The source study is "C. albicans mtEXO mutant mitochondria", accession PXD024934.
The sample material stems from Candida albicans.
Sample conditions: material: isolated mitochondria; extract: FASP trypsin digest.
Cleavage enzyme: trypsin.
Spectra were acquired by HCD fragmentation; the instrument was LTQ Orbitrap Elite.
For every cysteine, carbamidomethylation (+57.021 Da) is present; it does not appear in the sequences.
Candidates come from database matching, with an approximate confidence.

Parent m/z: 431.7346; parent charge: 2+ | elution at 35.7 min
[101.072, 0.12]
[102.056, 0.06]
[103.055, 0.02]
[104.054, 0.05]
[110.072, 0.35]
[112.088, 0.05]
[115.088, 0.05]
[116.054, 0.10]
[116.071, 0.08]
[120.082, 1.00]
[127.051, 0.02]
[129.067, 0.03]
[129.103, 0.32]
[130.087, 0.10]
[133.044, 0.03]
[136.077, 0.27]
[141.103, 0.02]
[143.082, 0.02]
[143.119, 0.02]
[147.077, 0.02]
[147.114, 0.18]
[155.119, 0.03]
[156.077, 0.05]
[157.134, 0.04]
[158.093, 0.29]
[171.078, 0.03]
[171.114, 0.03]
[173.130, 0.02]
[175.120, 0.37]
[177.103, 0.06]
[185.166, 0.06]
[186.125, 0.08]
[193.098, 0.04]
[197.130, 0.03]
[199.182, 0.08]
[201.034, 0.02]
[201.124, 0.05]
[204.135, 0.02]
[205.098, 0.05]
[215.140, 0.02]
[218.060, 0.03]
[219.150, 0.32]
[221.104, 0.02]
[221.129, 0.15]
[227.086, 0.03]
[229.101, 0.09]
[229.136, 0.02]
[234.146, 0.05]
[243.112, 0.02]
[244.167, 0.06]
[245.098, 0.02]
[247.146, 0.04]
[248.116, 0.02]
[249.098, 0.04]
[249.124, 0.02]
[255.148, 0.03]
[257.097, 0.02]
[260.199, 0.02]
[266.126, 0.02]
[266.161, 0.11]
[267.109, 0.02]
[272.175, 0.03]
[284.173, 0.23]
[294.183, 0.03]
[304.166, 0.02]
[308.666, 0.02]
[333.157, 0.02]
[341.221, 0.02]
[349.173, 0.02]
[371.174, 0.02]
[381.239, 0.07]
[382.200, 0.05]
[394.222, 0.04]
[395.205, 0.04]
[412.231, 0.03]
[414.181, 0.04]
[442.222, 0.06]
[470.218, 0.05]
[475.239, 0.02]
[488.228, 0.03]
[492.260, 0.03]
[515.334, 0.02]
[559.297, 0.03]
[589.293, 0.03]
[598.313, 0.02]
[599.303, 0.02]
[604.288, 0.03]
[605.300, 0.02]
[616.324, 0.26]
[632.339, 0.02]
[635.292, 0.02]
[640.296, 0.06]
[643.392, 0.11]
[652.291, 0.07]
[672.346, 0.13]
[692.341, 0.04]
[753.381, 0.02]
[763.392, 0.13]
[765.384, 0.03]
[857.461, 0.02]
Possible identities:
1) VFGFQHK, high
Chemical formula: C42H59N11O9
Matched intensity: 47%
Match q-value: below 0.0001
From protein: Vacuolar transporter chaperone (VTC3, A0A1D8PSJ6)
Species: Candida albicans
Neutral mass: 861.455 Da
Residues the ladder does not order: none
Marked peaks: imm(Q) 101.072 | imm(H) 110.072 | imm(F) 120.082 | y1-H2O 129.103 | y1-NH3 130.087 | y1 147.114 | a2 219.150 | b2-H2O 229.136 | b2 247.146 | y2-H2O 266.161 | y2 284.173 | b3 304.166 | y5++ 308.666 | int(GFQ) 333.157 | y6++ 382.200 | y3-H2O 394.222 | y3-NH3 395.205 | y3 412.231 | int(GFQH) 470.218 | y4 559.297 | y5 616.324 | y6 763.392